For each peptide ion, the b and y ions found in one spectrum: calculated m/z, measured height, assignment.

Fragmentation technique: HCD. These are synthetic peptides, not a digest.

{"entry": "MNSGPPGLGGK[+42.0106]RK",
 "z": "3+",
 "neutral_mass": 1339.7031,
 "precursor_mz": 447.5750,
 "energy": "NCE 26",
 "ions": {"951.573": [3, "y(9)"], "854.521": [19, "y(8)"], "757.468": [5, "y(7)"], "700.446": [2, "y(6)"], "641.271": [1, "b(7)"], "605.339": [74, "y(12) 2+"], "587.362": [13, "y(5)"], "548.317": [100, "y(11) 2+"], "530.341": [3, "y(4)"], "504.801": [38, "y(10) 2+"], "476.290": [70, "y(9) 2+"], "427.764": [13, "y(8) 2+"], "379.238": [2, "y(7) 2+"], "333.123": [3, "b(3)"], "294.185": [2, "y(5) 2+"], "246.091": [17, "b(2)"], "147.113": [3, "y(1)"]}}

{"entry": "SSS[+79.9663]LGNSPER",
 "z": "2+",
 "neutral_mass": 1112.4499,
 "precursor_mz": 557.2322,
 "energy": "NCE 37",
 "ions": {"939.393": [2, "y(8)"], "772.395": [23, "y(7)"], "659.311": [100, "y(6)"], "602.289": [46, "y(5)"], "488.246": [25, "y(4)"], "401.214": [23, "y(3)"], "342.070": [3, "b(3)"], "304.162": [2, "y(2)"], "175.119": [14, "y(1)"], "175.071": [9, "b(2)"]}}

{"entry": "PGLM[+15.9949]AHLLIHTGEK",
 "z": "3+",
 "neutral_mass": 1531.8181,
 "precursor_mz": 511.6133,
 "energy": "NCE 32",
 "ions": {"962.549": [13, "b(9)"], "910.536": [29, "y(8)"], "849.465": [22, "b(8)"], "797.452": [87, "y(7)"], "736.381": [19, "b(7)"], "718.390": [100, "y(13) 2+"], "693.864": [35, "b(13) 2+"], "689.879": [20, "y(12) 2+"], "684.367": [78, "y(6)"], "633.337": [29, "y(11) 2+"], "629.342": [19, "b(12) 2+"], "623.297": [89, "b(6)"], "571.283": [73, "y(5)"], "559.819": [16, "y(10) 2+"], "550.308": [10, "b(10) 2+"], "524.301": [27, "y(9) 2+"], "486.238": [16, "b(5)"], "455.771": [10, "y(8) 2+"], "434.225": [62, "y(4)"], "425.236": [29, "b(8) 2+"], "415.201": [9, "b(4)"], "399.229": [9, "y(7) 2+"], "368.694": [65, "b(7) 2+"], "342.687": [8, "y(6) 2+"], "333.177": [32, "y(3)"], "312.152": [95, "b(6) 2+"], "286.145": [15, "y(5) 2+"], "268.166": [10, "b(3)"], "155.081": [37, "b(2)"], "147.113": [78, "y(1)"]}}

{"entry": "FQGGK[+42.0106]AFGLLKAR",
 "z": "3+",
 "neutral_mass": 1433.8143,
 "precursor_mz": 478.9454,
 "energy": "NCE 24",
 "ions": {"875.546": [3, "y(8)"], "804.509": [3, "y(7)"], "657.441": [5, "y(6)"], "644.380": [7, "y(12) 2+"], "600.419": [1, "y(5)"], "580.351": [100, "y(11) 2+"], "551.840": [5, "y(10) 2+"], "523.329": [2, "y(9) 2+"], "487.335": [3, "y(4)"], "438.277": [3, "y(8) 2+"], "402.758": [2, "y(7) 2+"], "374.251": [2, "y(3)"], "333.156": [1, "b(3)"], "329.224": [1, "y(6) 2+"], "276.134": [14, "b(2)"], "246.156": [1, "y(2)"]}}

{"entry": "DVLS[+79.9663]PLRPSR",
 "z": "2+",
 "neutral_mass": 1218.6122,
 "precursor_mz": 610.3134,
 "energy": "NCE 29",
 "ions": {"1005.524": [3, "y(8)"], "861.423": [32, "b(7)"], "725.442": [7, "y(6)"], "515.305": [10, "y(4)"], "503.266": [9, "y(8) 2+"], "446.724": [13, "y(7) 2+"], "363.224": [100, "y(6) 2+"], "359.204": [60, "y(3)"], "328.187": [4, "b(3)"], "215.103": [9, "b(2)"], "175.119": [11, "y(1)"]}}

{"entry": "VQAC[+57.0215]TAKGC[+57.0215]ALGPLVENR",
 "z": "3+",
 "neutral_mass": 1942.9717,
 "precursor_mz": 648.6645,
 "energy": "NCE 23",
 "ions": {"1217.577": [5, "b(12)"], "1185.604": [2, "y(11)"], "1160.555": [5, "b(11)"], "1047.471": [5, "b(10)"], "968.552": [2, "y(9)"], "922.959": [4, "y(17) 2+"], "897.515": [6, "y(8)"], "858.930": [100, "y(16) 2+"], "823.411": [20, "y(15) 2+"], "784.431": [35, "y(7)"], "759.382": [2, "b(7)"], "743.396": [9, "y(14) 2+"], "727.410": [26, "y(6)"], "714.360": [2, "b(14) 2+"], "692.872": [4, "y(13) 2+"], "657.353": [2, "y(12) 2+"], "631.287": [4, "b(6)"], "630.357": [4, "y(5)"], "609.292": [7, "b(12) 2+"], "580.781": [8, "b(11) 2+"], "560.250": [2, "b(5)"], "524.239": [7, "b(10) 2+"], "517.273": [8, "y(4)"], "488.721": [2, "b(9) 2+"], "459.202": [2, "b(4)"], "449.261": [4, "y(8) 2+"], "418.204": [6, "y(3)"], "392.719": [13, "y(7) 2+"], "364.208": [23, "y(6) 2+"], "299.171": [9, "b(3)"], "289.162": [3, "y(2)"], "228.134": [36, "b(2)"]}}

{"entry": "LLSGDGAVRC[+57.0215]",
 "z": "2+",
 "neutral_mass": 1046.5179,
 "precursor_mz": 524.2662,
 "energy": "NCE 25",
 "ions": {"934.441": [6, "y(9)"], "869.484": [2, "b(9)"], "821.357": [100, "y(8)"], "734.325": [13, "y(7)"], "677.304": [5, "y(6)"], "562.277": [9, "y(5)"], "505.255": [2, "y(4)"], "486.256": [2, "b(5)"], "467.724": [6, "y(9) 2+"], "434.218": [4, "y(3)"], "411.182": [6, "y(8) 2+"], "335.150": [4, "y(2)"], "314.207": [5, "b(3)"], "227.175": [30, "b(2)"], "179.048": [2, "y(1)"]}}

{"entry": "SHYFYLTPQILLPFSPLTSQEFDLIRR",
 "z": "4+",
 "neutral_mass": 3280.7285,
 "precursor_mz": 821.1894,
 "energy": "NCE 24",
 "ions": {"1476.789": [2, "b(12)"], "1363.704": [3, "b(11)"], "1250.620": [4, "b(10)"], "1185.663": [1, "y(20) 2+"], "1137.536": [7, "b(9)"], "1073.107": [3, "y(18) 2+"], "1016.565": [11, "y(17) 2+"], "960.023": [15, "y(16) 2+"], "912.425": [13, "b(7)"], "904.475": [55, "b(15) 2+"], "903.481": [100, "y(15) 2+"], "854.954": [2, "y(14) 2+"], "811.377": [4, "b(6)"], "790.778": [7, "y(20) 3+"], "781.420": [3, "y(13) 2+"], "738.898": [5, "b(12) 2+"], "737.904": [3, "y(12) 2+"], "698.293": [1, "b(5)"], "682.356": [12, "b(11) 2+"], "640.351": [3, "y(16) 3+"], "625.814": [17, "b(10) 2+"], "602.656": [11, "y(15) 3+"], "569.272": [6, "b(9) 2+"], "557.388": [1, "y(4)"]}}

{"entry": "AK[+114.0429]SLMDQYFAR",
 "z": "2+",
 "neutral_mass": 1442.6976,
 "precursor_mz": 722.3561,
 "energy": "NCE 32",
 "ions": {"1130.530": [100, "y(9)"], "1043.498": [25, "y(8)"], "930.414": [29, "y(7)"], "799.373": [17, "y(6)"], "684.346": [15, "y(5)"], "556.288": [6, "y(4)"], "401.214": [7, "b(3)"], "393.224": [7, "y(3)"], "314.182": [15, "b(2)"], "246.156": [4, "y(2)"], "175.119": [9, "y(1)"]}}

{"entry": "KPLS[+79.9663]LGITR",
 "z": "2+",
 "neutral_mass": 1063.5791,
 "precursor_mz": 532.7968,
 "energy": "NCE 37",
 "ions": {"936.491": [20, "y(8)"], "726.355": [39, "y(6)"], "676.343": [5, "b(6)"], "559.356": [82, "y(5)"], "468.749": [64, "y(8) 2+"], "446.272": [100, "y(4)"], "389.251": [13, "y(3)"], "339.239": [25, "b(3)"], "276.167": [24, "y(2)"], "226.155": [63, "b(2)"], "175.119": [67, "y(1)"]}}

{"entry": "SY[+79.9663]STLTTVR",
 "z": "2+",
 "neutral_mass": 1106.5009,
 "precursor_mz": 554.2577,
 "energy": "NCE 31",
 "ions": {"1020.476": [6, "y(8)"], "777.446": [100, "y(7)"], "690.414": [30, "y(6)"], "589.367": [30, "y(5)"], "519.149": [5, "b(4)"], "476.283": [49, "y(4)"], "418.101": [14, "b(3)"], "375.235": [16, "y(3)"], "331.069": [65, "b(2)"], "274.187": [6, "y(2)"], "175.119": [9, "y(1)"]}}

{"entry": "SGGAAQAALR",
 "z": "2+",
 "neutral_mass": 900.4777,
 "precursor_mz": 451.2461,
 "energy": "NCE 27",
 "ions": {"814.453": [5, "y(9)"], "757.432": [27, "y(8)"], "700.410": [18, "y(7)"], "629.373": [100, "y(6)"], "558.336": [79, "y(5)"], "543.252": [2, "b(7)"], "472.215": [4, "b(6)"], "430.277": [70, "y(4)"], "407.730": [5, "y(9) 2+"], "379.219": [6, "y(8) 2+"], "359.240": [23, "y(3)"], "350.709": [4, "y(7) 2+"], "344.156": [21, "b(5)"], "315.190": [14, "y(6) 2+"], "288.203": [11, "y(2)"], "279.672": [5, "y(5) 2+"], "273.119": [33, "b(4)"], "202.082": [54, "b(3)"], "175.119": [10, "y(1)"], "145.061": [17, "b(2)"]}}